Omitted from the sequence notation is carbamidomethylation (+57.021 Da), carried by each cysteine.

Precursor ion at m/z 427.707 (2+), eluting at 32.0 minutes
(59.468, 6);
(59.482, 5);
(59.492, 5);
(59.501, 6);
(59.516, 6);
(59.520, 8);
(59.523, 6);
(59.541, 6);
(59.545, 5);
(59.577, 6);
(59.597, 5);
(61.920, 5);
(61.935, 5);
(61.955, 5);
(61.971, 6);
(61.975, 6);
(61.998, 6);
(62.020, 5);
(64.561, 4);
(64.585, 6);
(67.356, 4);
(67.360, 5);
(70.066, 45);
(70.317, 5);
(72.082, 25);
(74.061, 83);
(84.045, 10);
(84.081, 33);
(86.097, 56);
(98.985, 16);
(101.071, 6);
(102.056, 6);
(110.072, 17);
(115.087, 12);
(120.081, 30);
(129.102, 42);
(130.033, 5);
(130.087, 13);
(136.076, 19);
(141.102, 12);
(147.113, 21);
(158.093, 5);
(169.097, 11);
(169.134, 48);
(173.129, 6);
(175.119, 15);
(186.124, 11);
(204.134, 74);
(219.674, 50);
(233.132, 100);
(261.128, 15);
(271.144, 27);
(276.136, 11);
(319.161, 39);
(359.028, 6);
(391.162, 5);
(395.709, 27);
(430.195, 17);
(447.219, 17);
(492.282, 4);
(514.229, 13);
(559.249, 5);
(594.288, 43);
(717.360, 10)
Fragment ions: {"84.05": "imm(Q-NH3)", "84.08": "imm(K-NH3)", "86.10": "imm(L/I)", "101.07": "imm(Q)", "120.08": "imm(F)", "129.10": "y1-H2O", "130.09": "y1-NH3", "147.11": "y1", "186.12": "y2-H2O", "204.13": "y2", "233.13": "a2", "261.13": "b2", "319.16": "y3", "391.16": "internal FQD", "395.71": "precursor-CH4SO^2+", "430.20": "y4-NH3", "447.22": "y4", "594.29": "y5"}
Candidate peptides:
#1 M[Oxidation]IFQDGK (prob. 0.99)
Molecular formula: C37H59N9O12S
Monoisotopic mass: 853.4004 Da
Matched intensity: 49%
Bond coverage: 5 of 6
From protein: Larval serum protein 1 beta chain (Lsp1beta, P11996)
Species: Drosophila melanogaster
Residues the ladder does not order: M1-I2

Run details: The sample was taken from Drosophila melanogaster. Sample details: material: flight muscle. The proteins underwent trypsin digestion. The instrument was Q Exactive HF, and the fragmentation method was HCD.